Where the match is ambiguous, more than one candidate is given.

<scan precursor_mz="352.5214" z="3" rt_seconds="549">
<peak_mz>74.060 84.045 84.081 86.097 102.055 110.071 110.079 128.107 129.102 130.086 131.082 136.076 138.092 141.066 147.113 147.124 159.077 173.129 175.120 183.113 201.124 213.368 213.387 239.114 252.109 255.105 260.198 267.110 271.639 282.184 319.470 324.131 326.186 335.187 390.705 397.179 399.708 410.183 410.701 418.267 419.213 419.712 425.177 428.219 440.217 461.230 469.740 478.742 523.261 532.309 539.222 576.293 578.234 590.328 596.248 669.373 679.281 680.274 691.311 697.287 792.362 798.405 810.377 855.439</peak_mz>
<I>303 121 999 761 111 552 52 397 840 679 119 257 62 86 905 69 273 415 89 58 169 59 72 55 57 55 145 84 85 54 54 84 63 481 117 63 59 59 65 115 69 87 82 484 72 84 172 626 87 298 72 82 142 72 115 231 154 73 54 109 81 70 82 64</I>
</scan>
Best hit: VTGEHNGTIK
Conf.: 99%
Other candidates: n/a
PTMs: none
Theoretical neutral mass: 1054.5407 Da
Precursor error: +1.6 ppm
Intensity explained: 78%
Bond coverage: 8 of 9
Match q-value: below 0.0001
Annotation:
| m/z | ion |
|---|---|
| 147.113 | y1 |
| 74.060 | y1^2+ |
| 260.198 | y2 |
| 418.267 | y4 |
| 532.309 | y5 |
| 669.373 | y6 |
| 335.187 | y6^2+ |
| 798.405 | y7 |
| 399.708 | y7^2+ |
| 855.439 | y8 |
| 428.219 | y8^2+ |
| 478.742 | y9^2+ |
| 201.124 | b2 |
| 129.102 | y1-18 |
| 130.086 | y1-17 |
| 326.186 | y6-18^2+ |
| 390.705 | y7-18^2+ |
| 419.213 | y8-18^2+ |
| 419.712 | y8-17^2+ |
| 469.740 | y9-18^2+ |
| 183.113 | b2-18 |
| 173.129 | a2 |
| 131.082 | internal TG-28 |
| 141.066 | internal TG-18 |
| 159.077 | internal TG |
| 239.114 | internal EH-28 |
| 252.109 | internal HN |
| 267.110 | internal EH |
| 324.131 | internal GEH |
| 425.177 | internal TGEH |
| 84.045 | imm. E-18 |
| 84.081 | imm. K-17 |
| 86.097 | imm. L/I |
| 102.055 | imm. E |
| 110.071 | imm. H |

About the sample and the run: Sample from Maribacter sp. MAR_2009_72. Recorded for this sample: strain: MAR_2009_72 (DSM 29384); material: cells; medium: HaHa_100V with 0.3 g/L casamino acids; treatment: galactose; dose: 2 g/L; time: harvest at OD600 0.25. Protease used: trypsin. Instrument and fragmentation method: Q Exactive HF, HCD.